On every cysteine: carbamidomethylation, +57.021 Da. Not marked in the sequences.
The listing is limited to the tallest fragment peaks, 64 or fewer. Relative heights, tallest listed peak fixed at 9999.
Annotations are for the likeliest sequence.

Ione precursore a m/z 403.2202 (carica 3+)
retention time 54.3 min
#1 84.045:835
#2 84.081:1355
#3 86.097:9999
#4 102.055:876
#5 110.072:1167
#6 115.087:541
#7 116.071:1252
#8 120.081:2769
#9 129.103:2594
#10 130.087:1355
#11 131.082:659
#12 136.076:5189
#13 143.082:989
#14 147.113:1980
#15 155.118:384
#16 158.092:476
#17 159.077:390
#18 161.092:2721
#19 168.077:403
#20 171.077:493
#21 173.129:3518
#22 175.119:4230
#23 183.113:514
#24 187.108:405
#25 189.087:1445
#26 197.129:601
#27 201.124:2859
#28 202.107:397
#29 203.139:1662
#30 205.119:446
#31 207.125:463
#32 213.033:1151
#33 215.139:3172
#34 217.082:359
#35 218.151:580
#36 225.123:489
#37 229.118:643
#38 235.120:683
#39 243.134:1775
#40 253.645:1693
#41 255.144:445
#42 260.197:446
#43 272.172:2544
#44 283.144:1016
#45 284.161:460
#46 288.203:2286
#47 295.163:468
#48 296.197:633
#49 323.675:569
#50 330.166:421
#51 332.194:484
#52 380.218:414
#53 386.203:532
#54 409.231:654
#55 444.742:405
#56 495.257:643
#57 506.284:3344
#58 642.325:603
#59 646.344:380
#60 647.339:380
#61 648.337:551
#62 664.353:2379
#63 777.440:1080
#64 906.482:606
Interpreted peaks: 175.119 = y1; 272.172 = y2; 409.231 = y3; 205.119 = y3²⁺; 506.284 = y4; 253.645 = y4²⁺; 664.353 = y6; 777.440 = y7; 906.482 = y8; 189.087 = b2; 158.092 = y1-NH3; 255.144 = y2-NH3; 295.163 = y5-H2O²⁺; 646.344 = y6-H2O; 323.675 = y6-H2O²⁺; 380.218 = y7-H2O²⁺; 444.742 = y8-H2O²⁺; 171.077 = b2-H2O; 284.161 = b3-H2O; 161.092 = a2; 131.082 = GT-CO internal; 159.077 = GT internal; 173.129 = SI-CO internal; 183.113 = SI-H2O internal; 201.124 = SI internal; 207.125 = PH-CO internal; 215.139 = IE-CO internal; 225.123 = IE-H2O internal; 235.120 = PH internal; 243.134 = IE internal; 330.166 = SIE internal; 84.045 = imm(E-H2O); 86.097 = imm(L/I); 102.055 = imm(E); 110.072 = imm(H)
Candidates:
1) TSIELGTPHPR (0.99)
PTMs: none; Calculated mass: 1206.6357 Da; Precursor error: +2.6 ppm; Explained intensity: 62%; Bond coverage: 8 of 10; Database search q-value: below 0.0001; Source protein: Vinculin (deb-1, P19826); Organism: Caenorhabditis elegans; Precursor neutral mass: 1206.639 Da

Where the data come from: The study's record names Caenorhabditis elegans and Homo sapiens. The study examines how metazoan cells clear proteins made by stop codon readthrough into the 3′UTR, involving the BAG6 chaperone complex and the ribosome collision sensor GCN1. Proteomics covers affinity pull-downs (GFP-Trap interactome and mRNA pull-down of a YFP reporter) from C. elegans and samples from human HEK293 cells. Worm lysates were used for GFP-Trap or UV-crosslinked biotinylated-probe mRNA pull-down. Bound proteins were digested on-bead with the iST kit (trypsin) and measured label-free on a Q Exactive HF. The sample was digested using trypsin. Instrument and fragmentation method: Q Exactive HF, HCD.